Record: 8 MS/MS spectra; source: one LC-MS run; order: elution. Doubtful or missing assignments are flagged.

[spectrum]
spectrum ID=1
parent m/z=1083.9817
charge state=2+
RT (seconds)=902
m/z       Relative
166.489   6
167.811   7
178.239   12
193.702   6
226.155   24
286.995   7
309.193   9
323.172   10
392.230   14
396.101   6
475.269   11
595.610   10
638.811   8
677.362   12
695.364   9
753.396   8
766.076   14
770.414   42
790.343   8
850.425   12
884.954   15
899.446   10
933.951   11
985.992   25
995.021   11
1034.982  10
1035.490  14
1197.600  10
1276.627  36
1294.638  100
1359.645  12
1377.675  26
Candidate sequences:
1. TTPS(ph)PKT(ph)PPGSGEPPKSGER, 30%
2. TTPS(ph)PKTPPGS(ph)GEPPKSGER, 25%
3. TT(ph)PSPKT(ph)PPGSGEPPKSGER, 10%
4. TT(ph)PSPKTPPGS(ph)GEPPKSGER, 10%
Fragment assignments, assuming the first: [(1294.64, "y13"), (770.41, "y7"), (1276.63, "y13-H2O"), (1377.68, "y14-H3PO4"), (226.16, "internal PK"), (1035.49, "parent-H3PO4++ iso1"), (933.95, "y18-H3PO4++"), (1197.60, "y12"), (1034.98, "parent-H3PO4++"), (899.45, "y8"), (638.81, "y13-H2O++"), (753.40, "y7-NH3")]

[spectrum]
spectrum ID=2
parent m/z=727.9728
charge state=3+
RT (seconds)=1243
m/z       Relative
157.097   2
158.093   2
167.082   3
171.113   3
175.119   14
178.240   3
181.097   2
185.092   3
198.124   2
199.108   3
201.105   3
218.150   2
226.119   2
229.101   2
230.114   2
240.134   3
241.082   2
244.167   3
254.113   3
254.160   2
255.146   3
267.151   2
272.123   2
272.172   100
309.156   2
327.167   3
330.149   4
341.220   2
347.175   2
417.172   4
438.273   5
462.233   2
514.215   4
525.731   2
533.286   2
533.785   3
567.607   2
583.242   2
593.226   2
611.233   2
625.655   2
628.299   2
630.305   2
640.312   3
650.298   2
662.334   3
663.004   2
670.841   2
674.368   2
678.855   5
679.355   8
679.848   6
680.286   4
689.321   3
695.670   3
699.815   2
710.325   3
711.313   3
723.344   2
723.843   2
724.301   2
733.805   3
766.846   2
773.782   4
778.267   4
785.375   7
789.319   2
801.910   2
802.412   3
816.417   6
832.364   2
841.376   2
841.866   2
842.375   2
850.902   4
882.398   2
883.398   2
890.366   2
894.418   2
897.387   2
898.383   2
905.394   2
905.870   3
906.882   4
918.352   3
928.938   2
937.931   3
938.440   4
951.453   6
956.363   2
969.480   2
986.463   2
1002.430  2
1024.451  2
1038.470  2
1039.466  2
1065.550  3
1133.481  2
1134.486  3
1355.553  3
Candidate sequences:
1. MPTQSDEEKSPS(ph)PTAEDPR, 85%
2. MPTQSDEEKS(ph)PSPTAEDPR, 15%
Fragment assignments, assuming the first: [(272.17, "y2"), (175.12, "y1"), (785.38, "y7"), (951.45, "y9-H3PO4"), (330.15, "b3"), (906.88, "b17-H3PO4++"), (514.22, "internal PTAED"), (255.15, "y2-NH3"), (171.11, "internal PT-CO"), (1134.49, "b10 iso1"), (199.11, "internal PT"), (185.09, "internal SP"), (167.08, "internal SP-H2O"), (201.11, "a2"), (327.17, "internal PTQ"), (918.35, "b8"), (309.16, "internal PTQ-H2O"), (181.10, "internal PT-H2O"), (1133.48, "b10"), (229.10, "b2"), (157.10, "internal SP-CO"), (230.11, "internal TQ"), (158.09, "y1-NH3"), (254.16, "y2-H2O")]

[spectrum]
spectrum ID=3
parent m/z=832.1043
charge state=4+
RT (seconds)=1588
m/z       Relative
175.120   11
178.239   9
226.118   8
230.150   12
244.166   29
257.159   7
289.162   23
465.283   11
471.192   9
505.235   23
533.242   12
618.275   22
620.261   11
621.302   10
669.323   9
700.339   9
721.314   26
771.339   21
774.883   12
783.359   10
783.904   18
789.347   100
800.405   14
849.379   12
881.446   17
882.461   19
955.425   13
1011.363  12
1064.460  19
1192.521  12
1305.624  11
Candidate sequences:
1. TKEYVS(ph)NDATQSDDEEKLQSQQTDTDGGR, 30%
2. TKEYVSNDATQS(ph)DDEEKLQSQQTDTDGGR, 30%
3. TKEYVSNDAT(ph)QSDDEEKLQSQQTDTDGGR, 15%
Fragment assignments, assuming the first: [(721.31, "y7"), (505.24, "y5"), (289.16, "y3"), (1064.46, "y10"), (230.15, "b2"), (1192.52, "y11"), (849.38, "y8"), (1305.62, "y12"), (175.12, "y1"), (620.26, "y6")]

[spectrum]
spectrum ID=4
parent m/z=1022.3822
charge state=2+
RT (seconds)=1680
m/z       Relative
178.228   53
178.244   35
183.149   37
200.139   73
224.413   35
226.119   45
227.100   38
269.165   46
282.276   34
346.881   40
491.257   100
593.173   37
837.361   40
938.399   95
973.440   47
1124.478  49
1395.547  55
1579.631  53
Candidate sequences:
1. AKS(ph)PSSDS(ph)WTC(cam)ADASTGR, 45%
2. AKS(ph)PSS(ph)DSWTC(cam)ADASTGR, 35%
3. AKS(ph)PS(ph)SDSWTC(cam)ADASTGR, 10%
Fragment assignments, assuming the first: [(491.26, "y5"), (938.40, "y9"), (200.14, "b2"), (1395.55, "y13-H3PO4"), (1579.63, "y15-H3PO4"), (1124.48, "y10")]

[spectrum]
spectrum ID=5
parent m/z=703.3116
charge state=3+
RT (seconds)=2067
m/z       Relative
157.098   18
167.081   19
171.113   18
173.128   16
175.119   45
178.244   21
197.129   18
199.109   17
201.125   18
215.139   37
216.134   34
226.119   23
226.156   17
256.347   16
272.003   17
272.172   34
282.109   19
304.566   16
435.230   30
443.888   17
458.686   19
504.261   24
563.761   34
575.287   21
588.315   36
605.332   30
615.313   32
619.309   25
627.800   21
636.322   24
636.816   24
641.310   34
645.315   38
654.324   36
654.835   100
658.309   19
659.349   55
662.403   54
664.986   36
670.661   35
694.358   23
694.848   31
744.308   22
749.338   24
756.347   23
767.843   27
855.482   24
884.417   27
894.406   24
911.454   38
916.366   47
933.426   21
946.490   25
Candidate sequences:
1. ELSKEDLS(ph)PIC(cam)DHSQNR, 70%
2. ELS(ph)KEDLSPIC(cam)DHSQNR, 20%
Fragment assignments, assuming the first: [(916.37, "y7"), (175.12, "y1"), (215.14, "a2"), (563.76, "y9++"), (641.31, "y5"), (884.42, "y15-H3PO4++"), (756.35, "y6"), (627.80, "b11-H3PO4++"), (458.69, "y7++")]

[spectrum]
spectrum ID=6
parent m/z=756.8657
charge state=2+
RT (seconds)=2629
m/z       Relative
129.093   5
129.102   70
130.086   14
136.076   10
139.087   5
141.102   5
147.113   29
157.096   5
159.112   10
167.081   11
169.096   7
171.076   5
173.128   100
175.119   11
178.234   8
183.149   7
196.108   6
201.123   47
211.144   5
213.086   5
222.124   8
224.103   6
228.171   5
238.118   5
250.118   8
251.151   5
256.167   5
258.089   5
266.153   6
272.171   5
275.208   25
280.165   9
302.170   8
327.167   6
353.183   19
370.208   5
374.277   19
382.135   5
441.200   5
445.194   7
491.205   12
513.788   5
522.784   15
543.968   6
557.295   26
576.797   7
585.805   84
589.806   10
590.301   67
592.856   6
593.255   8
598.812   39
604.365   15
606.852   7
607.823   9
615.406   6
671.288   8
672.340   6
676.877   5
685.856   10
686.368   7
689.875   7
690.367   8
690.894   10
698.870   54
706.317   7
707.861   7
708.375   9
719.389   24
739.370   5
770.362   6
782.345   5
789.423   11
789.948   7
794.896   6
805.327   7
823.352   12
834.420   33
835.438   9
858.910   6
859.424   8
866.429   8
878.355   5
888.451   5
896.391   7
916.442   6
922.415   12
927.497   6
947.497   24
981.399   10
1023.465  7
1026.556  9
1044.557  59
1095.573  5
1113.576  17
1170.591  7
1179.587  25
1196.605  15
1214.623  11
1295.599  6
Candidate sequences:
1. SLTS(ph)PLDDTEVKK, 99%
Fragment assignments: [(173.13, "a2"), (129.10, "y1-H2O"), (1044.56, "y9"), (201.12, "b2"), (834.42, "y7"), (147.11, "y1"), (557.30, "y10-H3PO4++"), (275.21, "y2"), (719.39, "y6"), (947.50, "y8"), (374.28, "y3"), (1113.58, "y10-H3PO4"), (604.37, "y5"), (522.78, "y9++"), (130.09, "y1-NH3"), (1214.62, "y11-H3PO4"), (607.82, "y11-H3PO4++"), (1026.56, "y9-H2O"), (671.29, "internal PLDDTE"), (302.17, "b3"), (445.19, "internal LDDT"), (441.20, "internal PLDD"), (382.14, "internal LTS(ph)")]

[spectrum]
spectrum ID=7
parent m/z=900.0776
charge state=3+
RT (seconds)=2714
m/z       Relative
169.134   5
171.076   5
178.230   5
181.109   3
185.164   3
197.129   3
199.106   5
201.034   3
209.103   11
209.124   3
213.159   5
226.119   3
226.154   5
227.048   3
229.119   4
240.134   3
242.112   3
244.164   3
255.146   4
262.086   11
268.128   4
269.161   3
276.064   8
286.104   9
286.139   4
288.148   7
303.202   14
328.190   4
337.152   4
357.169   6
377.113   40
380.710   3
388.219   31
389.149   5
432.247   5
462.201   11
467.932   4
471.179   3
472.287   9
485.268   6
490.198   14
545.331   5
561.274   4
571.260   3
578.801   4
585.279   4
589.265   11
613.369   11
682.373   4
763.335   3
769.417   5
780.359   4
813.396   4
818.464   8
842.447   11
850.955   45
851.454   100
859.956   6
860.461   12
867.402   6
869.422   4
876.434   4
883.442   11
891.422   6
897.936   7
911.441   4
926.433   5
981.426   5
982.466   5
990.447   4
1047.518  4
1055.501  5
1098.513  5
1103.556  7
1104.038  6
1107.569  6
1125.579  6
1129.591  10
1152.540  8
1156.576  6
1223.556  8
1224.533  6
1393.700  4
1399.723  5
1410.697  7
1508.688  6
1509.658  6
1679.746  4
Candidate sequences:
1. TC(cam)DIVIEGSQSPTSPVC(cam)SS(ph)PKPGSK, 85%
2. TC(cam)DIVIEGSQSPTSPVC(cam)S(ph)SPKPGSK, 5%
Fragment assignments, assuming the first: [(377.11, "b3"), (388.22, "y4"), (490.20, "b4"), (462.20, "a4"), (613.37, "y6"), (262.09, "b2"), (589.27, "b5"), (1223.56, "y11"), (1152.54, "y22-H2O++"), (1410.70, "y14-H3PO4"), (1224.53, "b23-NH3++"), (1125.58, "y11-H3PO4"), (867.40, "y8"), (1508.69, "y14"), (769.42, "y8-H3PO4"), (389.15, "internal C(cam)DI"), (268.13, "internal SPT-H2O"), (561.27, "a5"), (328.19, "internal DIV"), (780.36, "y7"), (286.14, "internal SPT"), (242.11, "internal PGS"), (763.34, "y7-NH3"), (571.26, "b5-H2O")]

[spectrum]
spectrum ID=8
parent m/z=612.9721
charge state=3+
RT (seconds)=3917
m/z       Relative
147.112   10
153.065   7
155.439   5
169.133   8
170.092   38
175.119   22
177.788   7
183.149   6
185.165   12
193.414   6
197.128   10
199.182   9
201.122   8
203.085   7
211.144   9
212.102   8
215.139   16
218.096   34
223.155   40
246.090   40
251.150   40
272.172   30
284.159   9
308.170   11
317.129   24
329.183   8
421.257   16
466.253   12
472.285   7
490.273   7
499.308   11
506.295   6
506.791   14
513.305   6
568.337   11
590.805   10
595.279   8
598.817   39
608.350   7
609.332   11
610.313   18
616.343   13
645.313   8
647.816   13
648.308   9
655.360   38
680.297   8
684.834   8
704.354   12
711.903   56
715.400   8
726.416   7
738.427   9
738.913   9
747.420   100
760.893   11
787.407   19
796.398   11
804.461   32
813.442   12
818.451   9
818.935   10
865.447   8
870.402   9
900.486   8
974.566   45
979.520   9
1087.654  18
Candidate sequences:
1. NMALLSQLYHS(ph)PARR, 85%
2. NMALLS(ph)QLYHSPARR, 10%
Fragment assignments, assuming the first: [(747.42, "y13-H3PO4++"), (711.90, "y12-H3PO4++"), (246.09, "b2"), (598.82, "y10-H3PO4++"), (655.36, "y11-H3PO4++"), (218.10, "a2"), (317.13, "b3"), (175.12, "y1"), (787.41, "y13-H2O++"), (647.82, "y10++"), (704.35, "y11++"), (499.31, "y4"), (796.40, "y13++"), (760.89, "y12++"), (568.34, "y5-H3PO4"), (648.31, "y5-H2O"), (329.18, "internal LSQ"), (201.12, "internal LS"), (595.28, "y9-H2O++"), (203.09, "internal MA")]

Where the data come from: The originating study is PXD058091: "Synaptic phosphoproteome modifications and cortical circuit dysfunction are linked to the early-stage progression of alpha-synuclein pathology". Taxonomy: Mus musculus. Recorded for this sample: strain: C57; material: sensorimotor cortex homogenate; treatment: monomeric alpha-synuclein (control); time: 3 months post-injection; extract: phosphopeptide enrichment (PolyMAC). The sample was digested using trypsin. Instrument used: Orbitrap Fusion Lumos. Fragmentation used: HCD.